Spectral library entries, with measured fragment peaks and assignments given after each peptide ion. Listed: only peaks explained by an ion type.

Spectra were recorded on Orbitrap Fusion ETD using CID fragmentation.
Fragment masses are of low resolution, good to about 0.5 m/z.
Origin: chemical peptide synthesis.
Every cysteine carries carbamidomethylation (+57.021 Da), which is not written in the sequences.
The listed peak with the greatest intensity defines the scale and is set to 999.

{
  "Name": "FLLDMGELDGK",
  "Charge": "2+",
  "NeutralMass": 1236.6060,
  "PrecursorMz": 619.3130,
  "mass_to_charge": [233.1, 261.1, 374.2, 432.2, 489.3, 561.2, 610.4, 749.3, 806.3, 864.3, 865.4, 977.4, 978.4],
  "relInt": [253, 310, 104, 139, 191, 141, 652, 336, 106, 474, 95, 999, 222],
  "assignment": ["a2", "b2", "b3", "y4", "b4", "y5", "parent-H2O^2+", "y7", "b7", "y8", "y8 isotope", "y9", "y9 isotope"]
}
Match probability: 0.99

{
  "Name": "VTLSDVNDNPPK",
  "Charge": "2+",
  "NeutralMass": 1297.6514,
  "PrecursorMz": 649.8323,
  "mass_to_charge": [296.2, 341.2, 455.2, 516.4, 549.9, 600.4, 640.6, 684.3, 783.4, 844.4, 898.4, 899.5, 940.5, 941.4, 958.4, 985.4, 986.4, 1098.5, 1099.6],
  "relInt": [78, 409, 127, 155, 524, 149, 999, 225, 166, 141, 238, 84, 83, 162, 281, 399, 96, 233, 80],
  "assignment": ["b3-H2O", "y3", "y4", "b5", "y10^2+", "y11^2+", "parent-H2O^2+", "y6", "y7", "b8", "y8", "y8 isotope", "b9-H2O", "b9-NH3", "b9", "y9", "y9 isotope", "y10", "y10 isotope"]
}
Match probability: 0.99

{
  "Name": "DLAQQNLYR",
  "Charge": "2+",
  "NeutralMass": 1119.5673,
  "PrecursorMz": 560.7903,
  "mass_to_charge": [201.1, 229.1, 338.2, 428.1, 446.8, 451.3, 503.5, 551.5, 693.3, 783.4, 821.4, 892.4, 893.4, 946.5],
  "relInt": [105, 132, 162, 90, 541, 92, 145, 999, 161, 112, 109, 300, 104, 77],
  "assignment": ["a2", "b2", "y2", "b4", "y7^2+", "y3", "y8^2+", "parent-H2O^2+", "y5", "b7", "y6", "y7", "y7 isotope", "b8"]
}
Match probability: 0.95

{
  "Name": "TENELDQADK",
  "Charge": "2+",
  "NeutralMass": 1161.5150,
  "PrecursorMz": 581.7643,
  "mass_to_charge": [203.1, 231.1, 333.1, 461.2, 474.2, 558.3, 572.6, 576.3, 689.3, 690.2, 702.3, 818.4, 932.4, 933.4, 1016.4],
  "relInt": [77, 204, 78, 127, 115, 72, 999, 176, 188, 87, 74, 116, 696, 176, 84],
  "assignment": ["a2", "b2", "y3", "y4", "b4", "y5-H2O", "parent-H2O^2+", "y5", "y6", "y6 isotope", "b6", "y7", "y8", "y8 isotope", "b9"]
}
Match probability: 0.99

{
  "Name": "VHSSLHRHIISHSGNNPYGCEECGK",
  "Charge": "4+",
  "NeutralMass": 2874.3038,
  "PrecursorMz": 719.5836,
  "mass_to_charge": [493.2, 534.4, 550.3, 591.0, 593.1, 625.6, 782.2, 831.9, 839.3, 840.2, 889.1, 905.0, 1002.3, 1099.5, 1100.4],
  "relInt": [108, 134, 809, 138, 999, 625, 251, 223, 919, 454, 979, 170, 246, 474, 208],
  "assignment": ["y4", "b9^2+", "y9^2+", "b10^2+", "b16^3+", "b17^3+", "y6", "b15^2+", "y7", "y7 isotope", "b16^2+", "y16^2+", "y8", "y9", "y9 isotope"]
}
Match probability: 0.99